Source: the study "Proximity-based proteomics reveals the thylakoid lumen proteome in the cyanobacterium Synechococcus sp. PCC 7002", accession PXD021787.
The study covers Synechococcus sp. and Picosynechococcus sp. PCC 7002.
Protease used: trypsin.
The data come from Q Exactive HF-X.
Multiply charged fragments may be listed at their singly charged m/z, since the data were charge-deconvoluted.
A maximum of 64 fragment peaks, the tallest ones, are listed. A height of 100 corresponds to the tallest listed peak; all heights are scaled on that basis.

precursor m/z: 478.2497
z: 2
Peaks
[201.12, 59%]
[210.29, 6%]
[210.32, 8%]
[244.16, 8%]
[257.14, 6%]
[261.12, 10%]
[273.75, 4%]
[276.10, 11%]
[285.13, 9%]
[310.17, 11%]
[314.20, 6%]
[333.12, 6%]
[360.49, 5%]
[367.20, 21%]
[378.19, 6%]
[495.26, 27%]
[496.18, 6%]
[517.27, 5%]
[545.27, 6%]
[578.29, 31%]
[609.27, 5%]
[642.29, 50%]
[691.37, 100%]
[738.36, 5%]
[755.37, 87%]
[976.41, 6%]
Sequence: SLLM[+15.9949]QGYK
Estimated probability: 99%
Next best: none in contention
Mods: oxidation on M4 | Calculated mass: 954.4845 Da | Precursor mass error: +0.4 ppm | Bond coverage: 5 of 7 | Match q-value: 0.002 | Observed mass: 954.485 Da
Fragment assignments: b2 at 201.12, LM[+15.9949] internal at 261.12, M[+15.9949]Q internal at 276.10, y2 at 310.17, b3 at 314.20, M[+15.9949]QG internal at 333.12, y3 at 367.20, y6^2+ at 378.19, y4 at 495.26, M[+15.9949]QGY internal at 496.18, y5-CH4SO at 578.29, y5 at 642.29, y6-CH4SO at 691.37, y6 at 755.37